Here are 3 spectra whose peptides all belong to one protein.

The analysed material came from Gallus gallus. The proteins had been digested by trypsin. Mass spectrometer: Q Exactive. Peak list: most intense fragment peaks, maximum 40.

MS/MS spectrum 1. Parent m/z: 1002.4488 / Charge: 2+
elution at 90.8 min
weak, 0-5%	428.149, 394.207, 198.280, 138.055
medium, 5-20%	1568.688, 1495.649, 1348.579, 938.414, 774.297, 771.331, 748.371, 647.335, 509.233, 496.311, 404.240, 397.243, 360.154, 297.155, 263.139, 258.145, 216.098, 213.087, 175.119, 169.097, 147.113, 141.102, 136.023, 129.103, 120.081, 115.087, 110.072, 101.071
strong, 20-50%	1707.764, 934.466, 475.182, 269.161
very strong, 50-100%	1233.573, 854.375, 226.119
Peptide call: AGPAPDFDPSDWTNEKEK
Confidence: very high
Other possibilities: none in contention
Peaks accounted for:
147.113 y1
647.335 y5
748.371 y6
934.466 y7
1233.573 y10
1348.579 y11
1495.649 y12
1707.764 y14
854.375 y14^2
938.414 y16^2
226.119 b3
297.155 b4
394.207 b5
509.233 b6
771.331 b8
129.103 y1-18
258.145 y2-18
101.071 a2
269.161 a4
141.102 int. PA-28
169.097 int. PA
213.087 int. PD
216.098 int. TN
360.154 int. PDF
475.182 int. PDFD
120.081 Imm-F

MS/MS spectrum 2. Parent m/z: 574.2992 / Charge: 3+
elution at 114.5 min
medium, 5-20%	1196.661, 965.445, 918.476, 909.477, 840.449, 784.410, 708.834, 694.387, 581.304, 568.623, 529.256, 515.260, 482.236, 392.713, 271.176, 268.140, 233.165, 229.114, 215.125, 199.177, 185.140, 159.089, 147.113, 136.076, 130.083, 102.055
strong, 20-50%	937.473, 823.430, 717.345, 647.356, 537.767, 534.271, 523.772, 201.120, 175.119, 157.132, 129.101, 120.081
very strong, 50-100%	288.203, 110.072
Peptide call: [-17.0265]-QRVDVLENHLMDLR
Confidence: very high
Other possibilities: none in contention
Peaks accounted for:
175.119 y1
288.203 y2
534.271 y4
647.356 y5
784.410 y6
392.713 y6^2
268.140 b2
482.236 b4
581.304 b5
694.387 b6
823.430 b7
937.473 b8
537.767 b9^2
717.345 b12^2
271.176 y2-17
529.256 b9-17^2
708.834 b12-17^2
909.477 a8
568.623 prec-17^3
102.055 Imm-E
110.072 Imm-H

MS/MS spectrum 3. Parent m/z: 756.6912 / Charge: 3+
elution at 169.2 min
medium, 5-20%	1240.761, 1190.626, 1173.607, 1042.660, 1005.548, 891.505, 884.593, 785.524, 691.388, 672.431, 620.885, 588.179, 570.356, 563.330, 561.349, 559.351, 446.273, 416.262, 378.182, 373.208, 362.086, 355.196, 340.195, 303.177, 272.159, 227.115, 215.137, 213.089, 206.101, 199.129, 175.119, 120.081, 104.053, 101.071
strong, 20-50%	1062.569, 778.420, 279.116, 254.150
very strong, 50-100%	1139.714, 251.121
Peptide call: MFVPDC[+45.9877]PELQGNLSQFLQR
Confidence: very high
Other possibilities: none in contention
Peaks accounted for:
175.119 y1
303.177 y2
416.262 y3
563.330 y4
691.388 y5
778.420 y6
891.505 y7
1005.548 y8
1062.569 y9
1190.626 y10
279.116 b2
378.182 b3
1173.607 y10-17
251.121 a2
213.089 int. PD
362.086 int. PDC[+45.9877]
588.179 int. PDC[+45.9877]PE
101.071 Imm-Q
104.053 Imm-M
120.081 Imm-F

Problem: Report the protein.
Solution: Glutathione S-transferase 2 (GSTM2, P20136).

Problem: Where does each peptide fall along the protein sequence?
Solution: AGPAPDFDPSDWTNEKEK (35-52), QRVDVLENHLMDLR (95-108), MFVPDCPELQGNLSQFLQR (169-187).

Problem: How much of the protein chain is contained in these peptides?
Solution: 51 out of 220 residues (23%).